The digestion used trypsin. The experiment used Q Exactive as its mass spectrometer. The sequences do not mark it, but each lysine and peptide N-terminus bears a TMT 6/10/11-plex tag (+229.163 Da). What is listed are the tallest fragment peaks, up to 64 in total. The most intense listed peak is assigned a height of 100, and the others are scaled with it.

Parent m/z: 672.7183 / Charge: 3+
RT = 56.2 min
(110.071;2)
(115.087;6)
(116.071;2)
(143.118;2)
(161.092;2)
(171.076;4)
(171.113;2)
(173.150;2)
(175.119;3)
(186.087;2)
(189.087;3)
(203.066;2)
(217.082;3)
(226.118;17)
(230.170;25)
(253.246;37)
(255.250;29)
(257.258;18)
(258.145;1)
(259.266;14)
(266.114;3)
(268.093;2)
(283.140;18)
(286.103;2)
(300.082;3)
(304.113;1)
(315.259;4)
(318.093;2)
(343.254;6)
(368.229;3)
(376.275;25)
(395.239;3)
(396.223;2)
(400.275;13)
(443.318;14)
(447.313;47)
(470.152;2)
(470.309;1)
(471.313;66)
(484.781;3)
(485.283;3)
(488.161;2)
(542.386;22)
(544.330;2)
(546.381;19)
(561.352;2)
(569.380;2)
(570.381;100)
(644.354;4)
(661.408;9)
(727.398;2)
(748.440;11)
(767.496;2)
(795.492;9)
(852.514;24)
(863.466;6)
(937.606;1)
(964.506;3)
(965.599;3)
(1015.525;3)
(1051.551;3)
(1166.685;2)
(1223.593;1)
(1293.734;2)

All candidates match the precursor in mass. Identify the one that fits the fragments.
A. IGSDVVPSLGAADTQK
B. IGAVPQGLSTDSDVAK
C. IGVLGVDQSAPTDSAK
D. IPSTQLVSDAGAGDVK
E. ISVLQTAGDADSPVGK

B, sequence IGAVPQGLSTDSDVAK.

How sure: near certain
Interpreted peaks: 376.275: y1 +K | 447.313: y2 +A | 546.381: y3 +V | 661.408: y4 +D | 748.440: y5 +S | 863.466: y6 +D | 964.506: y7 +T | 1051.551: y8 +S | 343.254: b1 +I | 400.275: b2 +G | 471.313: b3 +A | 570.381: b4 +V | 795.492: b6 +PQ | 852.514: b7 +G | 965.599: b8 +L | 315.259: a1 | 443.318: a3 | 542.386: a4 | 767.496: a6 | 937.606: a8 | 143.118: AV-CO internal | 161.092: ST-CO internal | 171.076: ST-H2O internal | 171.113: AV internal | 186.087: QG internal | 189.087: ST internal | 203.066: DS internal | 217.082: TD internal | 226.118: PQ internal | 258.145: GLS internal | 283.140: PQG internal | 286.103: STD-H2O internal | 300.082: DSD-H2O internal | 304.113: STD internal | 318.093: DSD internal | 396.223: AVPQ internal | 230.170: tag ion